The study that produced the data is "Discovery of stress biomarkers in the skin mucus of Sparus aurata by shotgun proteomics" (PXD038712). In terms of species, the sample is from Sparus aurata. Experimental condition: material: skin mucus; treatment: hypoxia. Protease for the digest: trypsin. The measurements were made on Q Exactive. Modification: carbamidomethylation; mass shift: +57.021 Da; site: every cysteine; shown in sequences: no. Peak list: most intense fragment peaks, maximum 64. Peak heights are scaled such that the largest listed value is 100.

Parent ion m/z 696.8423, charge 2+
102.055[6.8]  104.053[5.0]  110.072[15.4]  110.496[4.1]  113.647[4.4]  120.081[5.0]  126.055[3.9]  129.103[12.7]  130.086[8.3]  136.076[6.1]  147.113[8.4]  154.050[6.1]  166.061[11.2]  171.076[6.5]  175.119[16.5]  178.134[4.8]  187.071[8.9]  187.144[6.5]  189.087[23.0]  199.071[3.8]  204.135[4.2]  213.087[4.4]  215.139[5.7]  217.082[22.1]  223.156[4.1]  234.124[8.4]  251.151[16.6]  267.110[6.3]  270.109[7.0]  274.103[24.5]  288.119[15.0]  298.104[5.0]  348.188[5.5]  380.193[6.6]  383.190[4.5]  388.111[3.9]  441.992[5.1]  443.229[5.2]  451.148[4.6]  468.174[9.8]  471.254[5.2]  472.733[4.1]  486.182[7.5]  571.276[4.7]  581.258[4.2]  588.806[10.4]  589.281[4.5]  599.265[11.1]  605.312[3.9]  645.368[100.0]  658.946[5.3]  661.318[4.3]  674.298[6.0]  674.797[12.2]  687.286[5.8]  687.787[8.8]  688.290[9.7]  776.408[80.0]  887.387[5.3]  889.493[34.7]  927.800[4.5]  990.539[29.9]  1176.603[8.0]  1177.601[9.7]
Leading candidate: SEGETIMPSTGKR, 0.99
Molecular formula: C56H97N17O22S | Share of listed intensity explained: 63% | Bond coverage: 7 of 12 | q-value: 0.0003 | Species: Sparus aurata | Neutral mass: 1391.670 Da
Interpreted peaks: y6 645.37; y7 776.41; y8 889.49; y9 990.54; b3 274.10; a2 189.09; b2 217.08; y1 175.12; int. GET 288.12; b6-H2O 599.27; y11++ 588.81; y11 13C 1177.60; int. EG 187.07; y11 1176.60; b5-H2O 486.18; int. GET-H2O 270.11; immonium E 102.06; y7-NH3++ 380.19; int. TI-CO 187.14; int. TI 215.14; int. TIMP 443.23; int. PSTGK 471.25; immonium M 104.05; b2-H2O 199.07